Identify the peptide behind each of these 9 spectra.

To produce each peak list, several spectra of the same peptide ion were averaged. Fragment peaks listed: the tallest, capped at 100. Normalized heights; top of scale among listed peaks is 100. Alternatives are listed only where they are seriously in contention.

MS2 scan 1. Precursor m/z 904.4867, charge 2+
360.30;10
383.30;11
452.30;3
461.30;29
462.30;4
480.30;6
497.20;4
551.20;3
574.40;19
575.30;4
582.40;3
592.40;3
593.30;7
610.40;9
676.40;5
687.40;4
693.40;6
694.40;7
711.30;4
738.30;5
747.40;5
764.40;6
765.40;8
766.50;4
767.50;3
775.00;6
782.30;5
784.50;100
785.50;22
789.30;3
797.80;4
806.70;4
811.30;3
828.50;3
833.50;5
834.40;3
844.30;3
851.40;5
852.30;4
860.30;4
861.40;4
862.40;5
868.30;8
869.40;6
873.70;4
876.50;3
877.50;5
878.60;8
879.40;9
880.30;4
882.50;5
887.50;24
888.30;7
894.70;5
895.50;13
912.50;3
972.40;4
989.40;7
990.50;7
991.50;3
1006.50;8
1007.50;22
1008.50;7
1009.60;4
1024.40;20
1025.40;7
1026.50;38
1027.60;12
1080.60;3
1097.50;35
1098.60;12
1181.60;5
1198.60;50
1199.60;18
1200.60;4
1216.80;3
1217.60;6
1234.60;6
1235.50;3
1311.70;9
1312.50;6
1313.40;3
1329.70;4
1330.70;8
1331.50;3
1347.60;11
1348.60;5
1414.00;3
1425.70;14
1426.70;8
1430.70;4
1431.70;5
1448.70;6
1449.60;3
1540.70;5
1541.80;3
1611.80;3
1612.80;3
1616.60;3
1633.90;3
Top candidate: PVADNLTANQPLLTGQR
Assignment confidence: very strong
Organism: Schizosaccharomyces pombe
Order not fixed by the main ion series: P1-V2, G15-Q16
Identified fragments: y3+ 360.30 | b4+ 383.30 | y4+ 461.30 | y4+ 13C 462.30 | b5-NH3+ 480.30 | b5+ 497.20 | y5+ 574.40 | y5+ 13C 575.30 | a6+ 582.40 | b6-H2O+ 592.40 | b6-NH3+ 593.30 | b6+ 610.40 | y6+ 687.40 | b7-H2O+ 693.40 | b7-NH3+ 694.40 | b7+ 711.30 | b8-H2O+ 764.40 | b8-NH3+ 765.40 | b8+ 782.30 | y7+ 784.50 | y7+ 13C 785.50 | b9-H2O+ 878.60 | b9-NH3+ 879.40 | b9-NH3+ 13C 880.30 | y8+ 912.50 | b10-H2O+ 1006.50 | b10-NH3+ 1007.50 | b10+ 1024.40 | b10+ 13C 1025.40 | y9+ 1026.50 | y9+ 13C 1027.60 | y10-NH3+ 1080.60 | y10+ 1097.50 | y10+ 13C 1098.60 | y11-NH3+ 1181.60 | y11+ 1198.60 | y11+ 13C 1199.60 | b12-NH3+ 1217.60 | b12+ 1234.60 | b12+ 13C 1235.50 | y12+ 1311.70 | y12+ 13C 1312.50 | b13-H2O+ 1329.70 | b13-NH3+ 1330.70 | b13-NH3+ 13C 1331.50 | b13+ 1347.60 | b13+ 13C 1348.60 | y13+ 1425.70 | y13+ 13C 1426.70 | b14-H2O+ 1430.70 | b14-NH3+ 1431.70 | b14+ 1448.70 | b14+ 13C 1449.60 | y14+ 1540.70 | y14+ 13C 1541.80 | y15+ 1611.80 | y15+ 13C 1612.80 | b16+ 1633.90

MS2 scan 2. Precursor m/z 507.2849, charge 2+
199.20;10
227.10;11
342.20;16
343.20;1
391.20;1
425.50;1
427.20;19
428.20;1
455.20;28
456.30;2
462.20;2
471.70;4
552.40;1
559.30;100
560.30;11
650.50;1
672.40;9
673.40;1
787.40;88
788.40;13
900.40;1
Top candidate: LIDIPASER
Assignment confidence: very strong
Organism: Schizosaccharomyces pombe
Order not fixed by the main ion series: S7-R9
Identified fragments: a2+ 199.20 | b2+ 227.10 | b3+ 342.20 | y3+ 391.20 | a4+ 427.20 | b4+ 455.20 | b4+ 13C 456.30 | y4+ 462.20 | b5+ 552.40 | y5+ 559.30 | y5+ 13C 560.30 | y6+ 672.40 | y6+ 13C 673.40 | y7+ 787.40 | y7+ 13C 788.40

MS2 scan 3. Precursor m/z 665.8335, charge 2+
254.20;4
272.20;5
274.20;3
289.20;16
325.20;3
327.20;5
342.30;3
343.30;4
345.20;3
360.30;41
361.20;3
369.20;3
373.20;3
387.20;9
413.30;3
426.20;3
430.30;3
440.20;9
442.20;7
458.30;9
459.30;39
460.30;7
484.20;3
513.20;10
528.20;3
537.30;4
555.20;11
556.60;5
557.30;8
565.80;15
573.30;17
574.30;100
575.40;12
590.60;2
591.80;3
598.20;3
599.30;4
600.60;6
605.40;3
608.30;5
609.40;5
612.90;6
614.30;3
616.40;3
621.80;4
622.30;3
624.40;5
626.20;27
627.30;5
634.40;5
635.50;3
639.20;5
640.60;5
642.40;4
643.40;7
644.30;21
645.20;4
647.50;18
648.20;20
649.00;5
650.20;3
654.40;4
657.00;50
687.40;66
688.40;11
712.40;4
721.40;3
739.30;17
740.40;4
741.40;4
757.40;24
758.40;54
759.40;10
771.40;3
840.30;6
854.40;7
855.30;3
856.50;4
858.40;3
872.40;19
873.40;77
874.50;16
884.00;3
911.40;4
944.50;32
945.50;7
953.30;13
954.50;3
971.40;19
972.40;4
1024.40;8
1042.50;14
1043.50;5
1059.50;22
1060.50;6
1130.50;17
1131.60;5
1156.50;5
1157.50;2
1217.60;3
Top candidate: LSADADALDVANR
Assignment confidence: very strong
Order not fixed by the main ion series: none
Identified fragments: b3-H2O+ 254.20 | b3+ 272.20 | y2+ 289.20 | y3+ 360.30 | y3+ 13C 361.20 | b4-H2O+ 369.20 | b4+ 387.20 | a5+ 430.30 | b5-H2O+ 440.20 | y4-NH3+ 442.20 | b5+ 458.30 | y4+ 459.30 | y4+ 13C 460.30 | b6-H2O+ 555.20 | y5-NH3+ 557.30 | y11++ 565.80 | b6+ 573.30 | y5+ 574.30 | y5+ 13C 575.40 | b7-H2O+ 626.20 | b7-H2O+ 13C 627.30 | b7+ 644.30 | b7+ 13C 645.20 | prec-H2O++ 657.00 | y6+ 687.40 | y6+ 13C 688.40 | b8-H2O+ 739.30 | y7-NH3+ 741.40 | b8+ 757.40 | y7+ 758.40 | y7+ 13C 759.40 | b9-H2O+ 854.40 | b9-H2O+ 13C 855.30 | y8-NH3+ 856.50 | b9+ 872.40 | y8+ 873.40 | y8+ 13C 874.50 | y9+ 944.50 | y9+ 13C 945.50 | b10+ 971.40 | b10+ 13C 972.40 | b11+ 1042.50 | b11+ 13C 1043.50 | y10+ 1059.50 | y10+ 13C 1060.50 | y11+ 1130.50 | y11+ 13C 1131.60 | b12+ 1156.50 | b12+ 13C 1157.50 | y12+ 1217.60

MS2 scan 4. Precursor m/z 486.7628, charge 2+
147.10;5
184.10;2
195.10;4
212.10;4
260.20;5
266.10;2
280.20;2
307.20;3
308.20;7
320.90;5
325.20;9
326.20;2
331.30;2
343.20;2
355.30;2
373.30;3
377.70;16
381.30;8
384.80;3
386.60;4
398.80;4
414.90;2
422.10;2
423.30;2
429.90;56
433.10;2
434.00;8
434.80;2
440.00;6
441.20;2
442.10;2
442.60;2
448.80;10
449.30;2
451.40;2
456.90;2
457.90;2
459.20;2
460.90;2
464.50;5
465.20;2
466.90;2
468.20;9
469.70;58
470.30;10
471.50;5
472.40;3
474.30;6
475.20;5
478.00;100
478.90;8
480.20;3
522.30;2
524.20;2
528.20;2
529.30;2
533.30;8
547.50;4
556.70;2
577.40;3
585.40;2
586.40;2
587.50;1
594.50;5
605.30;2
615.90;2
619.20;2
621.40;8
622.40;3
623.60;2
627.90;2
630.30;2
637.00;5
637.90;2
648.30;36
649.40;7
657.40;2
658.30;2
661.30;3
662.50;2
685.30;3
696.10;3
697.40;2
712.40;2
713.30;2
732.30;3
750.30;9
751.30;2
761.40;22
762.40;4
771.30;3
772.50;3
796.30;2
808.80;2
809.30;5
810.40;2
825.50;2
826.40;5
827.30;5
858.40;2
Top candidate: NPIDC(cam)ILK
Assignment confidence: very strong
Organism: Schizosaccharomyces pombe
Order not fixed by the main ion series: none
Identified fragments: y1+ 147.10 | b2-NH3+ 195.10 | b2+ 212.10 | y2+ 260.20 | b3-H2O+ 307.20 | b3-NH3+ 308.20 | b3+ 325.20 | y3+ 373.30 | y7++ 429.90 | prec-H2O++ 478.00 | y4+ 533.30 | y5-H2O+ 630.30 | y5+ 648.30 | y5+ 13C 649.40 | y6+ 761.40 | y6+ 13C 762.40 | b7+ 826.40

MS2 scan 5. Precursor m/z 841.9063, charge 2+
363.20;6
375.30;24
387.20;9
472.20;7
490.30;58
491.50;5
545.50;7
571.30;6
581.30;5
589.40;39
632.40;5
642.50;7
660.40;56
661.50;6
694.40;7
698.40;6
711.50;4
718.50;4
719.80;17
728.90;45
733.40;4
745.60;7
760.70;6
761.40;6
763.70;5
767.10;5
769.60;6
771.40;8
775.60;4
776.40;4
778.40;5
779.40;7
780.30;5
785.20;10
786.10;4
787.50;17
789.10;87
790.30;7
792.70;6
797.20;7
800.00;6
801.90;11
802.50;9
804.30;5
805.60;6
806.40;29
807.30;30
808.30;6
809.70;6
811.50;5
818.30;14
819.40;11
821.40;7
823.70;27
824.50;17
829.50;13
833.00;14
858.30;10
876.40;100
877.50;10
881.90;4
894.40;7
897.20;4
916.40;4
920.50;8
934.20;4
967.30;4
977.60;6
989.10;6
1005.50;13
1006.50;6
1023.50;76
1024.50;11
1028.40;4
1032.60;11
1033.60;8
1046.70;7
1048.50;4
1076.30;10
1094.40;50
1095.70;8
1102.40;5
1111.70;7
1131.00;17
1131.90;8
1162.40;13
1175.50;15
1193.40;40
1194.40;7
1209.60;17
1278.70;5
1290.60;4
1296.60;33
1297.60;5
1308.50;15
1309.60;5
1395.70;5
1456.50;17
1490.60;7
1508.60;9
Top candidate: ILC(cam)SDAFSEAVDSLR
Assignment confidence: very strong
Organism: Schizosaccharomyces pombe
Order not fixed by the main ion series: D5-A6, A10-V11
Identified fragments: y3+ 375.30 | b3+ 387.20 | y4-H2O+ 472.20 | y4+ 490.30 | y5+ or b5+ 589.40 | a6+ 632.40 | y6+ 660.40 | y6+ 13C 661.50 | y13-H2O++ 719.80 | y13++ 728.90 | y7-H2O+ 771.40 | a7+ 779.40 | y7+ 789.10 | b7+ 807.30 | b7+ 13C 808.30 | prec-H2O++ 833.00 | y8+ 876.40 | y8+ 13C 877.50 | b8+ 894.40 | b9-H2O+ or y9-H2O+ 1005.50 | y9+ 1023.50 | y9+ 13C 1024.50 | y10+ or b10+ 1094.40 | b11-H2O+ 1175.50 | b11+ 1193.40 | b11+ 13C 1194.40 | y11+ 1209.60 | y12-H2O+ 1278.70 | b12-H2O+ 1290.60 | y12+ 1296.60 | y12+ 13C 1297.60 | b12+ 1308.50 | b12+ 13C 1309.60 | b13+ 1395.70 | y13+ 1456.50 | b14-H2O+ 1490.60 | b14+ 1508.60

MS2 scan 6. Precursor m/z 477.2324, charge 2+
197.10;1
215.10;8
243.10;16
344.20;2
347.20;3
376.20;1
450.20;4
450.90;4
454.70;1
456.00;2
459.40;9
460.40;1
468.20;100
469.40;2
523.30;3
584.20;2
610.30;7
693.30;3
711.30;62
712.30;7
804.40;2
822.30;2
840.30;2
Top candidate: LETSFNDK
Assignment confidence: very strong
Organism: Schizosaccharomyces pombe
Order not fixed by the main ion series: N6-K8
Identified fragments: a2+ 215.10 | b2+ 243.10 | b3+ 344.20 | y6-H2O++ 347.20 | y3+ 376.20 | prec-H2O++ 468.20 | y4+ 523.30 | y5+ 610.30 | y6-H2O+ 693.30 | y6+ 711.30 | y6+ 13C 712.30 | y7+ 840.30

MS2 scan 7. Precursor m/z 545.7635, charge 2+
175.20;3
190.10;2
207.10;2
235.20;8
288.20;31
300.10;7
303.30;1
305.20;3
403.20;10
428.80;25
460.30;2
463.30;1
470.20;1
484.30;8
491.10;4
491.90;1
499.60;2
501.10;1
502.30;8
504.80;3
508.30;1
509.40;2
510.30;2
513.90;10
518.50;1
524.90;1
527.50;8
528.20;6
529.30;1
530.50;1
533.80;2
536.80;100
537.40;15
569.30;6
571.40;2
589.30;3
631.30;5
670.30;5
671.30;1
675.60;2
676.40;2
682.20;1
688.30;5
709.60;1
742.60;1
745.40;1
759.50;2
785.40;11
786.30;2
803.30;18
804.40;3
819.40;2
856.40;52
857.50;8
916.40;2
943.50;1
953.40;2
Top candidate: M(ox)SPQEVDLR
Assignment confidence: very strong
Organism: Schizosaccharomyces pombe
Order not fixed by the main ion series: M1-S2, P3-Q4
Identified fragments: y1+ 175.20 | a2+ 207.10 | b2+ 235.20 | y2+ 288.20 | y3+ 403.20 | y7++ 428.80 | y4-H2O+ 484.30 | y4+ 502.30 | prec-H2O++ 536.80 | b5+ 589.30 | y5+ 631.30 | b6-H2O+ 670.30 | b6+ 688.30 | b7-H2O+ 785.40 | b7+ 803.30 | b7+ 13C 804.40 | y7+ 856.40 | y7+ 13C 857.50

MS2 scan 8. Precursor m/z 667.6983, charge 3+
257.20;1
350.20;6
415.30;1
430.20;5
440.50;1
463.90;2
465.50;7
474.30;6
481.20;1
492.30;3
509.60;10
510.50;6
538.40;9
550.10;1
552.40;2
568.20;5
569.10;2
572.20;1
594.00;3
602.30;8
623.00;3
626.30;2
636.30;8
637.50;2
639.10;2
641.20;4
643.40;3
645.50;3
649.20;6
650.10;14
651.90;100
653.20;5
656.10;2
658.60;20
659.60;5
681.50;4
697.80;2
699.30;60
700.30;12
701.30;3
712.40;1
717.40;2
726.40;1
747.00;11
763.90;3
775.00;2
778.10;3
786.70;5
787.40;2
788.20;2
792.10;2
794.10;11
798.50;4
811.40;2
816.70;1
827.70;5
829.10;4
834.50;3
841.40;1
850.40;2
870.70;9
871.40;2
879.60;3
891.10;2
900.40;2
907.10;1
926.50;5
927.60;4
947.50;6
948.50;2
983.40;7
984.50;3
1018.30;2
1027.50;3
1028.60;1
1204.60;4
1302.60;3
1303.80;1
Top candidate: LPQEPAPTIAGQVPATWPK
Assignment confidence: very strong
Organism: Schizosaccharomyces pombe
Order not fixed by the main ion series: L1-A6, P7-T8, A15-T16, P18-K19
Identified fragments: y6++ 350.20 | y3+ 430.20 | y8++ 463.90 | b9++ 474.30 | y9++ 492.30 | b10++ 509.60 | b11++ 538.40 | y5+ 602.30 | b6+ 636.30 | b13++ 651.90 | y6+ 699.30 | y6+ 13C 700.30 | y7+ 798.50 | b8+ 834.50 | b17-H2O++ 870.70 | b17++ 879.60 | y8+ 926.50 | b9+ 947.50 | b9+ 13C 948.50 | y9+ 983.40 | y9+ 13C 984.50 | b13+ 1302.60

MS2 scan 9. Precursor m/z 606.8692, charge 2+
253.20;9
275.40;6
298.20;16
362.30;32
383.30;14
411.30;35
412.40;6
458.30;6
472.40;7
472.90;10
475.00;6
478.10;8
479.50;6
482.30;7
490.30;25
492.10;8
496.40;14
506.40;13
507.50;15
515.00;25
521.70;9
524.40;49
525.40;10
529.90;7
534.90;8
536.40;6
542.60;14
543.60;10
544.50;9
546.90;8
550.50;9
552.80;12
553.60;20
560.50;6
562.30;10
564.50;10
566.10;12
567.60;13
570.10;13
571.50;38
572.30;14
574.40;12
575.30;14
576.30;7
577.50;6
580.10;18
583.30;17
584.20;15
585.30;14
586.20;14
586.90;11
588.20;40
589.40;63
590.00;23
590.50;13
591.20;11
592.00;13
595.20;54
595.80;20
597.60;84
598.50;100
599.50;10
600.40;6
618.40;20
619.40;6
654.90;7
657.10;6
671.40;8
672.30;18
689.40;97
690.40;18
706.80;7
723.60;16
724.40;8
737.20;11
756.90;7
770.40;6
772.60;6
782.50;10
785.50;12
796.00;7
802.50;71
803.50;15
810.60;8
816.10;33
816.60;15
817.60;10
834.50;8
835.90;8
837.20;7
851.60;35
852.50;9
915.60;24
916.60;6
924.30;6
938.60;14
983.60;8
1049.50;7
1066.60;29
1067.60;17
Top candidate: LALLIAQQSQK
Assignment confidence: very strong
Organism: Schizosaccharomyces pombe
Order not fixed by the main ion series: none
Identified fragments: b3+ 298.20 | y3+ 362.30 | a4+ 383.30 | b4+ 411.30 | b4+ 13C 412.40 | y8++ 458.30 | y4+ 490.30 | b5-H2O+ 506.40 | y9++ 515.00 | b5+ 524.40 | b5+ 13C 525.40 | y10++ 550.50 | prec-H2O++ 597.60 | y5+ 618.40 | y5+ 13C 619.40 | y6-H2O+ 671.40 | y6+ 689.40 | y6+ 13C 690.40 | b7+ 723.60 | b7+ 13C 724.40 | y7-NH3+ 785.50 | y7+ 802.50 | y7+ 13C 803.50 | b8-NH3+ 834.50 | b8+ 851.60 | b8+ 13C 852.50 | y8+ 915.60 | y8+ 13C 916.60 | b9+ 938.60 | b10+ 1066.60 | b10+ 13C 1067.60

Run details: Organism: Schizosaccharomyces pombe. Precursor fragmentation: CID. Fragment m/z values are accurate only to about 0.5.